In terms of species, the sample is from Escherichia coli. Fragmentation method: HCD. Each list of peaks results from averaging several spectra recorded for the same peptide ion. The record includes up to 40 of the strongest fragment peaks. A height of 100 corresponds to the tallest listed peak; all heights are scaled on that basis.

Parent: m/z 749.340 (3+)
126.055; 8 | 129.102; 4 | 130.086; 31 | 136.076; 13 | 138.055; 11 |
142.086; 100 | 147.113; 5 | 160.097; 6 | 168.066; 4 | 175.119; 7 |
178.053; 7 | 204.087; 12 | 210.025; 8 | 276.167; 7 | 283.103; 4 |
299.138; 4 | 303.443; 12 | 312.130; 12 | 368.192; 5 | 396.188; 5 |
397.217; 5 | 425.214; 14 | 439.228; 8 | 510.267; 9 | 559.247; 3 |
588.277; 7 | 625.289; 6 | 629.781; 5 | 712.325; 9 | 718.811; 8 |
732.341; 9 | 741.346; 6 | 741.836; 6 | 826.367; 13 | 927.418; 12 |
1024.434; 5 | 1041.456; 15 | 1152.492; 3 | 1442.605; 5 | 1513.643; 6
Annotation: 175.119 y1 +R, 276.167 y2 +T, 439.228 y3 +Y, 510.267 y4 +A, 625.289 y5 +D, 712.325 y6 +S, 826.367 y7 +N, 927.418 y8 +T, 1041.456 y9 +N, 1442.605 y13, 1513.643 y14 +A, 1024.434 y9-NH3, 1152.492 y10-NH3, 136.076 Y immonium
Top hit: RQGN(deam)LYAGDTQNTNSDAYTR [98%]
Modified residues: deamidation on N4; Molecular formula: C91H140N30O37; Calculated monoisotopic mass: 2244.9996 Da; Bond coverage: 11 of 19; Residues whose order the peaks leave open: R1-Y6, G8-Q11